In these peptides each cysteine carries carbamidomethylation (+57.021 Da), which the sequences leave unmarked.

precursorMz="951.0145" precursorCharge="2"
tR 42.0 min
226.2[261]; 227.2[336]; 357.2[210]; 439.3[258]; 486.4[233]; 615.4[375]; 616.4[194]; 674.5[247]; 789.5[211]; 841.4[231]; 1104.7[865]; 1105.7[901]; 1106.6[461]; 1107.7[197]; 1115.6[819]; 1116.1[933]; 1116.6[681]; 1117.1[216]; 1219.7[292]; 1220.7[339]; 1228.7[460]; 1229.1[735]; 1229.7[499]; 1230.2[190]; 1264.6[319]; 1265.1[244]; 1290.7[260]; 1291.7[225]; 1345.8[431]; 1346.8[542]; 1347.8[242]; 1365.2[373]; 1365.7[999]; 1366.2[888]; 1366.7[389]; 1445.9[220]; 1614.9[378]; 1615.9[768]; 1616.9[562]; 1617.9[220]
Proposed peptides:
1. GAGTGLVGSALNNGIILDMK, low
Observed mass: 1900.014 Da
Assigned peaks:
* 789.5 = y(7)
* 1345.8 = y(13)
* 1614.9 = y(16) +GLV
* 439.3 = b(6)-H2O
* 1264.6 = b(15)-H2O

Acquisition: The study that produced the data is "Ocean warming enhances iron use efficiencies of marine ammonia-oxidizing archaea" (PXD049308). The sample was prepared from Nitrosopumilus maritimus SCM1. Sample conditions: strain: SCM1; material: whole cells; medium: trace metal clean medium with 1 mM ammonia. Enzymatic digestion was performed using trypsin. Run on Orbitrap Fusion. The fragment scans are low resolution (about ±0.5 m/z).